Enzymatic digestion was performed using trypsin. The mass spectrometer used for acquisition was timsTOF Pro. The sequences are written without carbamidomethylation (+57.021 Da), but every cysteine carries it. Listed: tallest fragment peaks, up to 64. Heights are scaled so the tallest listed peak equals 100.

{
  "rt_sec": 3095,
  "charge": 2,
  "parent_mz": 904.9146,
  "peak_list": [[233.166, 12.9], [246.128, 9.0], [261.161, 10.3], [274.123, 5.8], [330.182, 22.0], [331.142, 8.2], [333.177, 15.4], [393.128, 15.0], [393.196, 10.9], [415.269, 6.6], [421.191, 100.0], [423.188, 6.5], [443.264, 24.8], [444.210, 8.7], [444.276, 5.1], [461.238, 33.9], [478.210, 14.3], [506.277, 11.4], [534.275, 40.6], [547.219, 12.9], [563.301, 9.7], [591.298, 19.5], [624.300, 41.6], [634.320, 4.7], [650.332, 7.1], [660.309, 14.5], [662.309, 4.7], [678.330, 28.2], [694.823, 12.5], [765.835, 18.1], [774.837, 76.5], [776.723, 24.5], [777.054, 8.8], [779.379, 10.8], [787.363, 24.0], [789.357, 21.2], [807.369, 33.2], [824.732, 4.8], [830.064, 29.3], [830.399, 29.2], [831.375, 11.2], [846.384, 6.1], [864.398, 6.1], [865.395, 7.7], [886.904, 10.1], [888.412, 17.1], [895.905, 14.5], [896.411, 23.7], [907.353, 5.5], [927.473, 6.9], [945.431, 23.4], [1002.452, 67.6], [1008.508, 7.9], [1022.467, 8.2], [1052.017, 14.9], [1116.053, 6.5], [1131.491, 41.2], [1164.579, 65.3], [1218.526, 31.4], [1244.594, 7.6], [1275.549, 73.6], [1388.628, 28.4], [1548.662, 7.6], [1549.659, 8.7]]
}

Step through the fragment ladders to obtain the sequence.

For precursor m/z 904.9146 and charge 2+: neutral mass 1807.815 Da.

y ions read from the C-terminal end; the starting point is water plus a proton (19.018):
y? 333.177: +314.159 = a gap consistent with K + W
y? 461.238: +128.061 = Q
y? 624.300: +163.062 = Y
y? 787.363: +163.063 = Y
y? 888.412: +101.049 = T
y? 945.431: +57.019 = G
y? 1002.452: +57.021 = G
y? 1131.491: +129.039 = E
y? 1218.526: +87.035 = S
y? 1275.549: +57.023 = G
y? 1388.628: +113.079 = L/I
y? 1548.662: +160.034 = C(+57.02)
Last y ion to MH+: 260.16 = a gap consistent with F + L/I

b ladder as read from the N-terminus, with a proton (1.007) as the base:
b2 261.161: +260.154 = a gap consistent with F + L/I
b3 421.191: +160.030 = C(+57.02)
b4 534.275: +113.084 = L/I
b5 591.298: +57.023 = G
b6 678.330: +87.032 = S
b7 807.369: +129.039 = E
b8 864.398: +57.029 = G
b10 1022.467: +158.069 = a gap consistent with A + S, or G + T

What the steps support is [260.154 Da]CLGSEGGTYYQ[314.159 Da]; they leave the rest open. Mass does not tell L from I, so L stands for either.

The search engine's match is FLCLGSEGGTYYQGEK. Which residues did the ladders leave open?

Gap 260.154 -> FL (260.152)
Gap 314.159 -> GEK (314.159)
The peptide's calculated mass is 1807.809 Da.

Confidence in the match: 0.99
Fragment matches:
b3: 421.191
y14++: 774.837
y12: 1275.549
y9: 1002.452
y5: 624.300
y10: 1131.491
b4: 534.275
y4: 461.238
b7: 807.369
y11: 1218.526
y13: 1388.628
b6: 678.330
y6: 787.363
precursor-H2O++ isotope: 896.411
y8: 945.431
b7-H2O: 789.357
b5: 591.298
y14-H2O++: 765.835
y7: 888.412
y3: 333.177
precursor-H2O++: 895.905
a2: 233.166
y13++: 694.823
a4: 506.277
y15++: 831.375
a3: 393.196
a7: 779.379
b2: 261.161
a5: 563.301
internal LC-CO: 246.128
y14 isotope: 1549.659
y4-NH3: 444.210
b10: 1022.467
internal CLG: 331.142
y14: 1548.662
a6: 650.332
b8: 864.398
b8-H2O: 846.384
internal LC: 274.123